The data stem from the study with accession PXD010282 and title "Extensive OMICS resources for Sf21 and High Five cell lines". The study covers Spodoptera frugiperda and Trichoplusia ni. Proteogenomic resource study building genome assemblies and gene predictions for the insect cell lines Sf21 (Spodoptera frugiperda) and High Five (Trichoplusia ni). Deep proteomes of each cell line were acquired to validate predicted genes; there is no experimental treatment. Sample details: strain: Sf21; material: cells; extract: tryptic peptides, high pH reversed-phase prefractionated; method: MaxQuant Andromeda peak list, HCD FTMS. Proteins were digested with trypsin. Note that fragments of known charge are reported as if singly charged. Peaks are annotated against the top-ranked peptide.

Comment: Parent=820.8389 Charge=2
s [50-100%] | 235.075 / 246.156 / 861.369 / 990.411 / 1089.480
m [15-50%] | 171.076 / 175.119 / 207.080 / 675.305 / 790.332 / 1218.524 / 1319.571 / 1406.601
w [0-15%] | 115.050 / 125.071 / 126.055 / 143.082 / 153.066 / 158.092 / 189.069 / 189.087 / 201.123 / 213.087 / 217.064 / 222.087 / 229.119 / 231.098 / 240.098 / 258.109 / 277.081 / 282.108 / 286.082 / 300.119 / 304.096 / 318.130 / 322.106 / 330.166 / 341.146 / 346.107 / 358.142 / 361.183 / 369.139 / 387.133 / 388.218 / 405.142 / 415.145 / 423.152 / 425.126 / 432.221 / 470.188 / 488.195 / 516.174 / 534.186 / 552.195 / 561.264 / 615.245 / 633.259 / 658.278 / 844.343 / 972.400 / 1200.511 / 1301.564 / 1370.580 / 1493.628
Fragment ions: {"y1+ +R": 175.119, "y2+ +A": 246.156, "y3+ +D": 361.183, "y4+ +A": 432.221, "y5+ +E": 561.264, "y6+ +N": 675.305, "y7+ +D": 790.332, "y8+ +A": 861.369, "y9+ +E": 990.411, "y10+ +V": 1089.480, "y11+ +E": 1218.524, "y12+ +T": 1319.571, "y13+ +S": 1406.601, "y14+ +S": 1493.628, "b2+ +M(+15.99)S": 235.075, "b3+ +S": 322.106, "b4+ +T": 423.152, "b5+ +E": 552.195, "y1-NH3+": 158.092, "y6-NH3+": 658.278, "y8-NH3+": 844.343, "y9-H2O+": 972.400, "y11-H2O+": 1200.511, "y12-H2O+": 1301.564, "b2-CH4SO+": 171.076, "b2-H2O+": 217.064, "b3-CH4SO+": 258.109, "b3-H2O+": 304.096, "b4-H2O+": 405.142, "b5-CH4SO+": 488.195, "b5-H2O+": 534.186, "b6-H2O+": 633.259, "a2+": 207.080, "int ST": 189.087, "int EV-CO": 201.123, "int TE-H2O": 213.087, "int EV": 229.119, "int TE": 231.098, "int STE-H2O": 300.119, "int STE": 318.130, "int TEV": 330.166}
Proposed peptide: M(+15.99)SSTEVEADNEADAR (0.99)
Mods: oxidation on M1
Error: +0.1 ppm
Explained intensity: 88%
Bonds covered: 14 of 14
Observed mass: 1639.663 Da